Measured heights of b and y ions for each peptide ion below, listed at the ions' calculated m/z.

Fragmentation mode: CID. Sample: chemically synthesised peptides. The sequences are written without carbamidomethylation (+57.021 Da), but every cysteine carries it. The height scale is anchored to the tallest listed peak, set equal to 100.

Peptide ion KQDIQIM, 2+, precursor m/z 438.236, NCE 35
150.058 33 y1
257.161 1 b2
263.142 48 y2
307.169 9 b5²⁺
363.711 33 b6²⁺
372.188 3 b3
391.201 13 y3
485.272 15 b4
504.285 3 y4
613.330 87 b5
619.312 3 y5
726.414 100 b6

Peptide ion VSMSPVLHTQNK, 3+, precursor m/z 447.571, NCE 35
187.108 16 b2
370.706 2 y6²⁺
405.180 2 b4
420.240 1 y7²⁺
426.226 1 b8²⁺
468.767 17 y8²⁺
490.262 2 y4
512.283 27 y9²⁺
577.803 100 y10²⁺
621.319 56 y11²⁺
627.321 5 y5
740.405 1 y6

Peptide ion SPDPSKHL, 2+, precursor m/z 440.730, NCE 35
132.102 3 y1
185.092 22 b2
269.161 26 y2
291.174 34 y5²⁺
300.119 70 b3
348.687 69 y6²⁺
375.182 48 b7²⁺
397.256 45 y3
484.288 7 y4
581.341 100 y5
612.299 20 b6
696.367 26 y6
749.358 4 b7

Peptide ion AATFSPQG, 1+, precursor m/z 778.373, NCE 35
301.151 100 y3
388.183 24 y4
478.230 10 b5
535.251 7 y5
636.299 19 y6
703.341 12 b7
707.336 2 y7

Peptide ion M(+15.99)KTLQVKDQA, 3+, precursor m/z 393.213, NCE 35
245.638 4 b4²⁺
276.138 2 b2
280.656 5 y5²⁺
309.668 52 b5²⁺
333.140 5 y3
344.685 9 y6²⁺
359.202 23 b6²⁺
377.185 46 b3
423.249 2 b7²⁺
451.751 4 y8²⁺
461.235 20 y4
480.763 16 b8²⁺
490.269 16 b4
515.798 4 y9²⁺
544.792 100 b9²⁺
560.304 50 y5
618.328 12 b5
688.362 2 y6
717.396 4 b6